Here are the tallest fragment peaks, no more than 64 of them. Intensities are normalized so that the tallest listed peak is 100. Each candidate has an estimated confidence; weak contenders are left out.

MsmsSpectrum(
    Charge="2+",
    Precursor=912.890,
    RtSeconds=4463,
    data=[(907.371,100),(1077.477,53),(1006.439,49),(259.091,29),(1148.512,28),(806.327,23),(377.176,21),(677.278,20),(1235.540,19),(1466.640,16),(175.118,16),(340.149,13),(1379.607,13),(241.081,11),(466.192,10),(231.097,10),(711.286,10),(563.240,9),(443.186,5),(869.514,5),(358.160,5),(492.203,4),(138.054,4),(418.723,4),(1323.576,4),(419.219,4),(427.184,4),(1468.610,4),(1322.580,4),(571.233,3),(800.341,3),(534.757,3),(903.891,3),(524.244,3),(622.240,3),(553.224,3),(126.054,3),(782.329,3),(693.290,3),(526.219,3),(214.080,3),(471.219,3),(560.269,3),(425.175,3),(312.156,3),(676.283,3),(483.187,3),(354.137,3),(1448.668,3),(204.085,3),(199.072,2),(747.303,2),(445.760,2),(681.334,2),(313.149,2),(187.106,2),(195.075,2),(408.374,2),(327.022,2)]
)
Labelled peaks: 175.118 [y1]; 187.106 [int VS]; 231.097 [a2]; 241.081 [b2-18]; 259.091 [b2]; 340.149 [b3-18]; 358.160 [b3]; 377.176 [y3]; 427.184 [b4-18]; 492.203 [y4]; 563.240 [y5]; 571.233 [b6-18]; 677.278 [y6]; 800.341 [b9-18]; 806.327 [y7]; 907.371 [y8]; 1006.439 [y9]; 1077.477 [y10]; 1148.512 [y11]; 1235.540 [y12]; 1322.580 [y13]; 1323.576 [y13 isotope]; 1379.607 [y14]; 1466.640 [y15]
Match: EEVSGSSAAVTENADSDR at M+1
Est. probability: 0.90
Modifications: none
Calculated monoisotopic mass: 1822.7817 Da
Bonds covered: 15 of 17
Protein match: Protein ITPRID2 (ITPRID2, P28290)
Observed mass: 1823.765 Da (M+1 peak)

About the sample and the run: The sample analysed here came from Homo sapiens. Recorded for this sample: material: glioblastoma cell line cells. Fragmentation | HCD.